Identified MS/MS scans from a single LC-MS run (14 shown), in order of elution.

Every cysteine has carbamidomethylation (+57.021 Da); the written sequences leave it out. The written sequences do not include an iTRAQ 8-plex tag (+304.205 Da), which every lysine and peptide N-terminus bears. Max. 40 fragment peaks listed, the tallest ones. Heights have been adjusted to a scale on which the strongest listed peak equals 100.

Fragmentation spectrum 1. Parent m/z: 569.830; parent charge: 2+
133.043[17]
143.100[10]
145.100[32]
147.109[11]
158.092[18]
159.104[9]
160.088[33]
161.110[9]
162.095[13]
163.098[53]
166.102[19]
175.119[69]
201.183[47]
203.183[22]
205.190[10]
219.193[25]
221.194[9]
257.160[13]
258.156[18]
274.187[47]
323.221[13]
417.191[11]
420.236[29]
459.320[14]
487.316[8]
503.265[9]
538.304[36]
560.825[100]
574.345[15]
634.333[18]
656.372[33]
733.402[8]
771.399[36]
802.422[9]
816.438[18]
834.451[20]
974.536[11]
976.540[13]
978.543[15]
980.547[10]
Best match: TVSLCVR
ID confidence: strong, 95%
Could also be: none
Chemical formula: C41[13C]7H87N14[15N]O14S
Explained intensity: 36%
Interpreted peaks: 175.119 y1 | 274.187 y2 | 634.333 y5 | 733.402 y6 | 158.092 y1-NH3 | 257.160 y2-NH3 | 417.191 y3-NH3 | 487.316 b2-H2O | 574.345 b3-H2O | 560.825 p-H2O++ | 133.043 immonium C(cam)

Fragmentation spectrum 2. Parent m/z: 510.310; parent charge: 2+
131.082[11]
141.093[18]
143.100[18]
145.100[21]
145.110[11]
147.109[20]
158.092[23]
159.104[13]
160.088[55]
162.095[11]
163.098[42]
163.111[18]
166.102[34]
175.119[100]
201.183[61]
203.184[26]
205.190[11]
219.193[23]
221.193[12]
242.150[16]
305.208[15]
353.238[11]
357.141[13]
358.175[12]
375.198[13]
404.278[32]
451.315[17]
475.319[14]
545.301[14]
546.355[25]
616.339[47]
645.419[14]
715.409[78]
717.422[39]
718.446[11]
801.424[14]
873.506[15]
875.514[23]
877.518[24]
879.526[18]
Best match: VAAVAER
ID confidence: very strong, 98%
Could also be: none
Chemical formula: C37[13C]7H78N13[15N]O13
Explained intensity: 31%
Interpreted peaks: 175.119 y1 | 375.198 y3 | 545.301 y5 | 616.339 y6 | 404.278 b1 | 475.319 b2 | 546.355 b3 | 645.419 b4 | 158.092 y1-NH3 | 358.175 y3-NH3 | 242.150 internal-AAV

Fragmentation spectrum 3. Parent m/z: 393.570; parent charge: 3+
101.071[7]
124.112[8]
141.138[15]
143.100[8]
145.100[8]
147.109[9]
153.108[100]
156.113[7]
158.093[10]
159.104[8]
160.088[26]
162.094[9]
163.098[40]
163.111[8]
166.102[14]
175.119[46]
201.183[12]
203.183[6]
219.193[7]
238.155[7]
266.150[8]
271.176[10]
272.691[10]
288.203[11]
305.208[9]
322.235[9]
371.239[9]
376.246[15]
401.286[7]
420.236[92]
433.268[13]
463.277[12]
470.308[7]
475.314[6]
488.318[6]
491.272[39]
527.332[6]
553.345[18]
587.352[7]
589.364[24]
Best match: DAVTSLIR
ID confidence: very strong, 99%
Could also be: none
Chemical formula: C44[13C]7H91N14[15N]O16
Explained intensity: 41%
Interpreted peaks: 175.119 y1 | 288.203 y2 | 401.286 y3 | 488.318 y4 | 589.364 y5 | 420.236 b1 | 491.272 b2 | 158.093 y1-NH3 | 271.176 y2-NH3 | 470.308 y4-H2O | 371.239 y7-H2O++ | 463.277 a2

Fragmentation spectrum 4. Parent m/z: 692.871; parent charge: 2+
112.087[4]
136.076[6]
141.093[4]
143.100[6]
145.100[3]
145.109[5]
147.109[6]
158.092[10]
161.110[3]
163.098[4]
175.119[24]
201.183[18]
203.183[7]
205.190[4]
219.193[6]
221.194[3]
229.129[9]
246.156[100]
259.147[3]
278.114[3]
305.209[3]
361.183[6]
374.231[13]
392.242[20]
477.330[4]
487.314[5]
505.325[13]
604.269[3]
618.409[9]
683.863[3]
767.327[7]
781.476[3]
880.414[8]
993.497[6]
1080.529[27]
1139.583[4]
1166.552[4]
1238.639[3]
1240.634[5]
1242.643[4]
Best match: SIIYNEDAR
ID confidence: very strong, 99%
Could also be: none
Chemical formula: C53[13C]7H97N16[15N]O20
Explained intensity: 65%
Interpreted peaks: 175.119 y1 | 246.156 y2 | 361.183 y3 | 604.269 y5 | 767.327 y6 | 880.414 y7 | 993.497 y8 | 392.242 b1 | 505.325 b2 | 618.409 b3 | 781.476 b4 | 1139.583 b7 | 158.092 y1-NH3 | 229.129 y2-NH3 | 487.314 b2-H2O | 477.330 a2 | 683.863 p-H2O++ | 278.114 internal-YN | 112.087 immonium R-NH3 | 136.076 immonium Y

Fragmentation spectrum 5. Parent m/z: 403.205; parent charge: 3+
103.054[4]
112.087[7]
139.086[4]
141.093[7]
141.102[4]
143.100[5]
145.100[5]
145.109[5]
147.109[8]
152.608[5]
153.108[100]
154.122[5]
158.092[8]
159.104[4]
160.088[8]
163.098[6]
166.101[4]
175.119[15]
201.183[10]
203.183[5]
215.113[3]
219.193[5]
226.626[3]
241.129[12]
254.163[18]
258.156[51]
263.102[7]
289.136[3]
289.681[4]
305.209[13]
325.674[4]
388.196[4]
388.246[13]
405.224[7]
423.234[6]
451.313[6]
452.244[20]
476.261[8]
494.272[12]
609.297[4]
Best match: M[Oxidation]FDAFTR
ID confidence: very strong, 99%
Could also be: none
Chemical formula: C47[13C]7H82N13[15N]O15S
Explained intensity: 33%
Interpreted peaks: 175.119 y1 | 423.234 y3 | 494.272 y4 | 609.297 y5 | 452.244 b1 | 158.092 y1-NH3 | 258.156 y2-H2O | 405.224 y3-H2O | 476.261 y4-H2O | 112.087 immonium R-NH3

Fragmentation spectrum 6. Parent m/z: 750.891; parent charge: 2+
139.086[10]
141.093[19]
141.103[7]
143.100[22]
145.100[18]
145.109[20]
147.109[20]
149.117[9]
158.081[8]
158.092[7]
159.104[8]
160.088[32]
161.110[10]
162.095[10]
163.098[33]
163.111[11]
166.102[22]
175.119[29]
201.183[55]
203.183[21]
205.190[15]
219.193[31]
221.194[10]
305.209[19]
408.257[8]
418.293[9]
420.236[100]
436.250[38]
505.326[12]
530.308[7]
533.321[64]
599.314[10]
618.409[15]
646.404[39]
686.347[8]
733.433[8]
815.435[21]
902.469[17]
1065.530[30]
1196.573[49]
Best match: MYSPSTLAGNR
ID confidence: very strong, 99%
Could also be: none
Chemical formula: C57[13C]7H105N18[15N]O20S
Explained intensity: 20%
Interpreted peaks: 175.119 y1 | 530.308 y5 | 815.435 y8 | 902.469 y9 | 1065.530 y10 | 436.250 b1 | 599.314 b2 | 686.347 b3 | 158.092 y1-NH3 | 408.257 a1

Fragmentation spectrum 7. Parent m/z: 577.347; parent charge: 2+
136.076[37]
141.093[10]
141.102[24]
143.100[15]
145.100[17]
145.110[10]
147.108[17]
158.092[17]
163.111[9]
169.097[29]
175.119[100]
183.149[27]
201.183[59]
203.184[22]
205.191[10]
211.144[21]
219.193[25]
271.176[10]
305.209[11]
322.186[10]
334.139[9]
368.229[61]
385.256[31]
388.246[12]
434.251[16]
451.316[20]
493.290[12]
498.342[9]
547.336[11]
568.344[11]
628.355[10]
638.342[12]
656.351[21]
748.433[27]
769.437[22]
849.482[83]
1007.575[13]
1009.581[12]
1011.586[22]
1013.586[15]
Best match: TSYLPLR
ID confidence: very strong, 99%
Could also be: none
Chemical formula: C46[13C]7H88N13[15N]O14
Explained intensity: 47%
Interpreted peaks: 175.119 y1 | 385.256 y3 | 498.342 y4 | 748.433 y6 | 493.290 b2 | 656.351 b3 | 769.437 b4 | 158.092 y1-NH3 | 271.176 y2-NH3 | 368.229 y3-NH3 | 638.342 b3-H2O | 628.355 a3 | 568.344 p-H2O++ | 183.149 internal-LP-CO | 211.144 internal-LP | 136.076 immonium Y

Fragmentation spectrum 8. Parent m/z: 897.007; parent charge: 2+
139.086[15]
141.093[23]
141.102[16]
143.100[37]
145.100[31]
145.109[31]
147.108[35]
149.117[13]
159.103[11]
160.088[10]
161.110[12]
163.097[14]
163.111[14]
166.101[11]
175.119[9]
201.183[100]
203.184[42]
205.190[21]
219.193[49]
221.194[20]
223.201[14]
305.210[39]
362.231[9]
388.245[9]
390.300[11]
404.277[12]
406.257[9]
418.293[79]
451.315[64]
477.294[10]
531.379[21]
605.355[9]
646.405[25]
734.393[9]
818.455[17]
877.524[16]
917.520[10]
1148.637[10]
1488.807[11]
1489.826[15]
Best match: TAQEASFFGVK
ID confidence: strong, 90%
Could also be: none
Chemical formula: C68[13C]14H129N19[15N]2O23
Explained intensity: 15%
Interpreted peaks: 451.315 y1 | 406.257 b1 | 477.294 b2 | 605.355 b3 | 734.393 b4 | 305.210 cleaved tag

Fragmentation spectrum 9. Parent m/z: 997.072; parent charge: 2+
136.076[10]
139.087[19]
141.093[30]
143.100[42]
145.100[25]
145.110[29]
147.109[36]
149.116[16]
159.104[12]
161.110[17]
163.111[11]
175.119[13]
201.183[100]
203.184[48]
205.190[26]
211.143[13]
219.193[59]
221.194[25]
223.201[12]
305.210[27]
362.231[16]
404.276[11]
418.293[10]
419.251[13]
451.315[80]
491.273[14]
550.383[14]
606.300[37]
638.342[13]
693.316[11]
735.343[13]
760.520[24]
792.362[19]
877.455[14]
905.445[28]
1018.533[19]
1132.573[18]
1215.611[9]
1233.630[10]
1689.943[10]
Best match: GEDEGLLNTPLVK
ID confidence: very strong, 99%
Could also be: none
Chemical formula: C74[13C]14H149N21[15N]2O28
Explained intensity: 35%
Interpreted peaks: 451.315 y1 | 550.383 y2 | 760.520 y4 | 362.231 b1 | 491.273 b2 | 606.300 b3 | 735.343 b4 | 792.362 b5 | 905.445 b6 | 1018.533 b7 | 1132.573 b8 | 1215.611 b9-H2O | 877.455 a6 | 305.210 cleaved tag

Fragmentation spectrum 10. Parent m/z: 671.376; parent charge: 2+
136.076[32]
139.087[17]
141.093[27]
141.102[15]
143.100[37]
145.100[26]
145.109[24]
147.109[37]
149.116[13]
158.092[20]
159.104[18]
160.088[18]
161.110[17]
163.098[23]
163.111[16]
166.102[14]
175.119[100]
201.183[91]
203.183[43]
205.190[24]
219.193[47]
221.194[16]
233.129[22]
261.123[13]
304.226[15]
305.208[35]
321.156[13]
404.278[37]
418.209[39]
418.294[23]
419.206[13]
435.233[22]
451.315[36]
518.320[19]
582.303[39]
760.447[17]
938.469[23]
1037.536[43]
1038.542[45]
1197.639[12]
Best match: VNLEFPYR
ID confidence: very strong, 99%
Could also be: none
Chemical formula: C56[13C]7H96N15[15N]O16
Explained intensity: 32%
Interpreted peaks: 175.119 y1 | 435.233 y3 | 582.303 y4 | 938.469 y7 | 404.278 b1 | 518.320 b2 | 760.447 b4 | 158.092 y1-NH3 | 321.156 y2-NH3 | 418.209 y3-NH3 | 136.076 immonium Y

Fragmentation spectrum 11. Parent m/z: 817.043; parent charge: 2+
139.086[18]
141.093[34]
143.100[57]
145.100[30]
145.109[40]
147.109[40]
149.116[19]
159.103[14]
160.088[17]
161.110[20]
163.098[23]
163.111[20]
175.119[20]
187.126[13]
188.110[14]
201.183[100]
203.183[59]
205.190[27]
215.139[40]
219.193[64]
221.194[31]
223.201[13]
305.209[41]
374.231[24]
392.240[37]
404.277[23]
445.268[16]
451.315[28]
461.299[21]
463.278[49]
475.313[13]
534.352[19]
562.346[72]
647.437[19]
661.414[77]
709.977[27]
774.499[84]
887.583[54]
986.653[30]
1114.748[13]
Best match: SAVVLIVKPV
ID confidence: very strong, 99%
Could also be: none
Chemical formula: C63[13C]14H137N17[15N]2O18
Explained intensity: 42%
Interpreted peaks: 215.139 y2 | 647.437 y3 | 392.240 b1 | 463.278 b2 | 562.346 b3 | 661.414 b4 | 774.499 b5 | 887.583 b6 | 986.653 b7 | 709.977 b8++ | 445.268 b2-H2O | 534.352 a3 | 305.209 cleaved tag

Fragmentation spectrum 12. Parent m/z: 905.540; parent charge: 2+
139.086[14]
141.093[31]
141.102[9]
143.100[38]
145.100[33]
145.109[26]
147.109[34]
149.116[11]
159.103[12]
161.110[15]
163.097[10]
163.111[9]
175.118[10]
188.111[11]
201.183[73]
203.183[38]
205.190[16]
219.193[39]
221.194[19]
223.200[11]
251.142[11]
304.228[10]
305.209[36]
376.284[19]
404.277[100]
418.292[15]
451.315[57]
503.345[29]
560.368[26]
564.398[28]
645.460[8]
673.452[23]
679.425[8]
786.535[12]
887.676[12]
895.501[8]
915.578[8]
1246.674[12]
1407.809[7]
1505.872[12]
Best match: VVGLLESEDIK
ID confidence: very strong, 99%
Could also be: none
Chemical formula: C67[13C]14H140N18[15N]2O25
Explained intensity: 42%
Interpreted peaks: 451.315 y1 | 564.398 y2 | 679.425 y3 | 895.501 y5 | 404.277 b1 | 503.345 b2 | 560.368 b3 | 673.452 b4 | 786.535 b5 | 915.578 b6 | 1246.674 b9 | 376.284 a1 | 645.460 a4 | 305.209 cleaved tag

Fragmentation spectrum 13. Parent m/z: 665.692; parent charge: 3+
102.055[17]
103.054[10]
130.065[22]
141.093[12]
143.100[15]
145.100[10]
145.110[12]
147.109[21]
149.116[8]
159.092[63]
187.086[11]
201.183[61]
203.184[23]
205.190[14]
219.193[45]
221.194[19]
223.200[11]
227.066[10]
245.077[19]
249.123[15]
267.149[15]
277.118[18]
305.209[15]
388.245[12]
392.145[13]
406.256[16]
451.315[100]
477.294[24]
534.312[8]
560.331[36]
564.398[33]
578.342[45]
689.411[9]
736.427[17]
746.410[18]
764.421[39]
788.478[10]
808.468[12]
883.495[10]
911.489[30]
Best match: TATWFFEDELK
ID confidence: very strong, 99%
Could also be: none
Chemical formula: C80[13C]14H139N19[15N]2O26
Explained intensity: 61%
Interpreted peaks: 451.315 y1 | 564.398 y2 | 808.468 y4 | 406.256 b1 | 477.294 b2 | 578.342 b3 | 764.421 b4 | 911.489 b5 | 560.331 b3-H2O | 746.410 b4-H2O | 736.427 a4 | 883.495 a5 | 227.066 internal-ED-H2O | 245.077 internal-ED | 249.123 internal-FE-CO | 277.118 internal-FE | 392.145 internal-FED | 102.055 immonium E | 159.092 immonium W | 305.209 cleaved tag

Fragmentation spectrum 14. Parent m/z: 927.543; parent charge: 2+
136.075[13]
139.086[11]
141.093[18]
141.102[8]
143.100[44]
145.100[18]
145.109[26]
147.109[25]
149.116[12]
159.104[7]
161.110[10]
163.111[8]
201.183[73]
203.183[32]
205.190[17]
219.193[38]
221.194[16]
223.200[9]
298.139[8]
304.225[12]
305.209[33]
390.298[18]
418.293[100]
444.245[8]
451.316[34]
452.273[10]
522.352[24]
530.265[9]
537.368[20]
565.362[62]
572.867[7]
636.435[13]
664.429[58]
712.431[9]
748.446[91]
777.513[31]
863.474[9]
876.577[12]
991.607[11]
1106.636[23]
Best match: LFVLVDDPEAK
ID confidence: very strong, 99%
Could also be: none
Chemical formula: C72[13C]14H140N18[15N]2O24
Explained intensity: 55%
Interpreted peaks: 451.316 y1 | 522.352 y2 | 748.446 y4 | 863.474 y5 | 418.293 b1 | 565.362 b2 | 664.429 b3 | 777.513 b4 | 876.577 b5 | 991.607 b6 | 1106.636 b7 | 390.298 a1 | 537.368 a2 | 636.435 a3 | 298.139 internal-PEA | 305.209 cleaved tag

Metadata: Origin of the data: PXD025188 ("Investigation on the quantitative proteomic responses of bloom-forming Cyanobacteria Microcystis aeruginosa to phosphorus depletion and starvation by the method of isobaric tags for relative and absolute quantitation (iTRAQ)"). Species sampled: Microcystis aeruginosa. Recorded for this sample: strain: FACHB-905; material: cells; medium: BG-11 with varied phosphorus; time: 7 days; mixed conditions: phosphorus 5.4 mg/L (2 replicates), 0.054 mg/L (3 replicates), 0 mg/L (3 replicates); fraction: SCX fraction 5. Proteins were subjected to digestion with trypsin. Measured on Q Exactive HF (HCD).